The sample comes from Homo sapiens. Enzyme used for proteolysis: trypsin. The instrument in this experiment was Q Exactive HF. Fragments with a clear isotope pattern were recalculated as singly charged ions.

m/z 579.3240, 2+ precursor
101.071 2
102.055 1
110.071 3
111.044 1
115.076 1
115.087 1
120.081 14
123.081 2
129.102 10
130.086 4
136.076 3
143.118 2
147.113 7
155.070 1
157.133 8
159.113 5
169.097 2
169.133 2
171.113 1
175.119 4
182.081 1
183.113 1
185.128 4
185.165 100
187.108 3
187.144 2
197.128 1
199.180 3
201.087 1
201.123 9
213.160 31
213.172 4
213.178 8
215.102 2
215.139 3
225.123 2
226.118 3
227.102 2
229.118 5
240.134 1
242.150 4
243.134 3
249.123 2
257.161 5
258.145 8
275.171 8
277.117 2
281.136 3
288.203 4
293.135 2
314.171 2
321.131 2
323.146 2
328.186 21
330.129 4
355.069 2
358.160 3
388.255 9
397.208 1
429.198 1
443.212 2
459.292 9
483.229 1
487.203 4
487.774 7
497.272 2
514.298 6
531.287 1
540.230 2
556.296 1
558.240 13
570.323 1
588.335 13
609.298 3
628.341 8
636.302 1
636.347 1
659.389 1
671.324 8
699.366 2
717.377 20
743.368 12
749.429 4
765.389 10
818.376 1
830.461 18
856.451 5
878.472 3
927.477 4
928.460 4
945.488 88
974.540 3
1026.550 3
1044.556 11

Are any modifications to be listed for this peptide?
Modifications to report: none.

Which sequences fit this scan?
LVDLEEALQK [0.99]

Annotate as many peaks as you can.
immonium Q = 101.07, immonium E = 102.06, y1-H2O+ = 129.10, y1-NH3+ = 130.09, y1+ = 147.11, int AL-CO = 157.13, int AL = 185.13, a2+ = 185.17, int VD-CO = 187.11, int EA = 201.09, int DL-CO = 201.12, b2+ = 213.16, int VD = 215.10, int LE-CO = 215.14, int LE-H2O = 225.12, int DL = 229.12, int LQ = 242.15, int LE = 243.13, y2-H2O+ = 257.16, y2-NH3+ = 258.15, y2+ = 275.17, int EAL = 314.17, b3+ = 328.19, int EEA = 330.13, int DLE = 358.16, y3+ = 388.26, int LEEA = 443.21, y4+ = 459.29, int DLEE = 487.20, y5+ = 588.34, y6+ = 717.38, y7+ = 830.46, y8-H2O+ = 927.48, y8-NH3+ = 928.46, y8+ = 945.49, y9-H2O+ = 1026.55, y9+ = 1044.56

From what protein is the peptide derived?
Keratin, type II cytoskeletal 75 (KRT75, O95678), residues 413 to 422.

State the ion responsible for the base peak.
m/z 185.165, ion a2+, the first 2 residues (LV), charge 1+, minus CO.

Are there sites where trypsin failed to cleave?
Missed sites: 0.